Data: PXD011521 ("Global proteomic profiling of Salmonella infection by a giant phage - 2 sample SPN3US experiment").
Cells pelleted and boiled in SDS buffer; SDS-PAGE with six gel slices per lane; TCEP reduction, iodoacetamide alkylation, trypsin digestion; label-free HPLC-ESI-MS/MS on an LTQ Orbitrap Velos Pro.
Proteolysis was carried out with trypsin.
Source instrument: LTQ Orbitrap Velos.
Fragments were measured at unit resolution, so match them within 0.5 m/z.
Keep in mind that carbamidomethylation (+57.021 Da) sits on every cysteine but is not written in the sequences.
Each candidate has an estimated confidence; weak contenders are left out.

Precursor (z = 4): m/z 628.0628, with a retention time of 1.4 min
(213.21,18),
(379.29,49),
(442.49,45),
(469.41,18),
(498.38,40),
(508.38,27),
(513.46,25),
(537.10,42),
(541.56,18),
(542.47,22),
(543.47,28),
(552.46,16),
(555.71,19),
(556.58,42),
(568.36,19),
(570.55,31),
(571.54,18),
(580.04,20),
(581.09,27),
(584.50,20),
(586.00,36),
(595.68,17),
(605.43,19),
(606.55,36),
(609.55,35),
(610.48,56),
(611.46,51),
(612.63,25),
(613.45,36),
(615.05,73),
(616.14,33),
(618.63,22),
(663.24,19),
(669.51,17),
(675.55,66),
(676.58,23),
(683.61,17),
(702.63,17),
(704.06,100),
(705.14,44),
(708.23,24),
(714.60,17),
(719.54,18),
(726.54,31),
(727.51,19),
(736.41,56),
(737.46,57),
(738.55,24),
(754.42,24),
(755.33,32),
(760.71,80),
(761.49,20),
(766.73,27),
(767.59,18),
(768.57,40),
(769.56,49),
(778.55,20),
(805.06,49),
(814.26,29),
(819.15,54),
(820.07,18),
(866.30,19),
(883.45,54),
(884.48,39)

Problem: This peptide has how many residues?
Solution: Its length is 24 residues.

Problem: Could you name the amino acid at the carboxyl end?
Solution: The residue is arginine (R).

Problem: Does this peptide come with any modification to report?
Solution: Yes, specifically oxidation on M8.

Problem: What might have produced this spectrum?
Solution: IVTALDIM[Oxidation]TEGPLGGAAFNNEFGR
Match confidence: secure, 98%
Alternative assignments: nothing close

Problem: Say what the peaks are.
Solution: 379.29 = y3, 508.38 = y4, 736.41 = y6, 883.45 = y7, 513.46 = y9 2+, 675.55 = y13 2+, 704.06 = y14 2+, 768.57 = y15 2+, 819.15 = y16 2+, 213.21 = b2, 498.38 = b5, 613.45 = b6, 726.54 = b7, 714.60 = b14 2+, 778.55 = b16 2+, 814.26 = b17 2+, 727.51 = b7 isotope, 884.48 = y7 isotope